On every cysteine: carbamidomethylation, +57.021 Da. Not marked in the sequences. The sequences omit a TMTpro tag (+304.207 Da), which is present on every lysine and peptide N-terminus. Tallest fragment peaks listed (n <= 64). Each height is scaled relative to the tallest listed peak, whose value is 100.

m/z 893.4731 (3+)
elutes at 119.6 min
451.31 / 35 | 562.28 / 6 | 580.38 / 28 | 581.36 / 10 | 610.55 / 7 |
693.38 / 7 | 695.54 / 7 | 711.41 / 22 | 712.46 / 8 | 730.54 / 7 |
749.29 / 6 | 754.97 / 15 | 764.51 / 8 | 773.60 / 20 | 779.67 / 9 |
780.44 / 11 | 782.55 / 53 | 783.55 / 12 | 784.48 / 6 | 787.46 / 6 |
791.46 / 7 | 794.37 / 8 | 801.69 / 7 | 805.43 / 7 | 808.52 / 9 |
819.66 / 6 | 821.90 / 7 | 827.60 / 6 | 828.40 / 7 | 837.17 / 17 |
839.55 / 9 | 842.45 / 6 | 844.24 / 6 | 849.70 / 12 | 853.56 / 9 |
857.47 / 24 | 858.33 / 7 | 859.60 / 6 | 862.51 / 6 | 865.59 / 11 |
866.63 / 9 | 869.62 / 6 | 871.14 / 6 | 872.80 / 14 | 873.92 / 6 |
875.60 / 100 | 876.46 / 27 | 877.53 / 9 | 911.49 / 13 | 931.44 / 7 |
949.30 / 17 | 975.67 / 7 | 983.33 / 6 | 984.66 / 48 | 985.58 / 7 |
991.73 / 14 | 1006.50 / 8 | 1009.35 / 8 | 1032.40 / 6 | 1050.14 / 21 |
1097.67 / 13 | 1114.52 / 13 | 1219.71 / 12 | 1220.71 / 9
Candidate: VIFDIVDLCTTWEAMEK
Estimated probability: 99%
Modified residues: only the fixed ones; Chemical formula: C109[13C]14H194N22[15N]4O35S2; Matched intensity: 54%; Bonds covered: 8 of 16; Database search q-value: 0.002; Protein match: Aldo-keto reductase family 1 member C3 (AKR1C3, P42330); Order taken from the database: V1-V6, D7-L8, C9-T11
Fragment annotation:
b12-H2O++	875.60
y4 or b11-H2O++	782.55
b14++	984.66
y1	451.31
y2	580.38
y3	711.41
b15++	1050.14
b13++	949.30
b6	991.73
y6	1097.67
y5	911.49
b16++	1114.52
b8	1219.71
y2 M+1	581.36
b8 M+1	1220.71
y4-H2O	764.51
y3 M+1	712.46
b8++	610.55
y9++	730.54
b11++	791.46
y3-H2O	693.38
y2-H2O	562.28

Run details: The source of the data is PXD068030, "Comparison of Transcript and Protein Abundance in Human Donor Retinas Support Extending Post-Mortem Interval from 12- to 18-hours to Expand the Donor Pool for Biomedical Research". The specimen is from Homo sapiens. Proteolysis was carried out with trypsin. Peptides were fragmented with CID and the spectra were recorded on Orbitrap Eclipse. Fragments were measured at unit resolution, so match them within 0.5 m/z.